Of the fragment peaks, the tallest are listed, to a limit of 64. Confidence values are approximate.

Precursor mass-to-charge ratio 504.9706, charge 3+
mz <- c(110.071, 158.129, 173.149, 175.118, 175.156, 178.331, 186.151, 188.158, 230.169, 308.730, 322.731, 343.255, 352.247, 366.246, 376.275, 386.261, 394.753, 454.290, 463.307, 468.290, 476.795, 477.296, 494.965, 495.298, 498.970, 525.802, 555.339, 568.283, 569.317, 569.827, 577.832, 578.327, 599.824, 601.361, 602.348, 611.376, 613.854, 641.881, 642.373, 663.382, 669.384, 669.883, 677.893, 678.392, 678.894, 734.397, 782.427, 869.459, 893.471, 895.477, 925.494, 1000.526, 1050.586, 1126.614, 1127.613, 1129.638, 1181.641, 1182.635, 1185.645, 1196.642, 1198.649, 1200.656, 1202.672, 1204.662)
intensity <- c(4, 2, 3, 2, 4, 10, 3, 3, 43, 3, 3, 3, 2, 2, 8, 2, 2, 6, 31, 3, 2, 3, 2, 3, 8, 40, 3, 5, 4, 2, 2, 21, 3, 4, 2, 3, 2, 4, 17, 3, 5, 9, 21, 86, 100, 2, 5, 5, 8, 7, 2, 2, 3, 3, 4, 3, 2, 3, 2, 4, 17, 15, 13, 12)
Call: (+229.16)-GK(+229.16)SGFN(+0.98)SK(+229.16) 99%
Modified residues: a TMT 6/10/11-plex tag on the N-terminus, a TMT 6/10/11-plex tag on K2, deamidation on N6 and a TMT 6/10/11-plex tag on K8
Chemical formula: C59[13C]12H116N13[15N]3O19
Matched intensity: 30%
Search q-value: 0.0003
Neutral mass: 1511.890 Da
Order taken from the database: none
Labelled peaks:
| m/z | ion |
|---|---|
| 230.169 | intact tag |
| 322.731 | b2++ |
| 366.246 | b3++ |
| 376.275 | y1+ |
| 394.753 | b4++ |
| 463.307 | y2+ |
| 468.290 | b5++ |
| 498.970 | precursor-H2O+++ |
| 525.802 | b6++ |
| 569.317 | b7++ |
| 578.327 | y3+ |
| 613.854 | y7++ |
| 782.427 | y5+ |
| 869.459 | y6+ |
| 1050.586 | b6+ |

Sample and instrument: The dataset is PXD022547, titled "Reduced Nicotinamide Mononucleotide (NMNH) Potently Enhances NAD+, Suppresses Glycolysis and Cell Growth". Sampled organism(s): Homo sapiens. The sample: material: cultured cells. Digestion: trypsin. MS instrument: Orbitrap Fusion Lumos | fragmentation: HCD.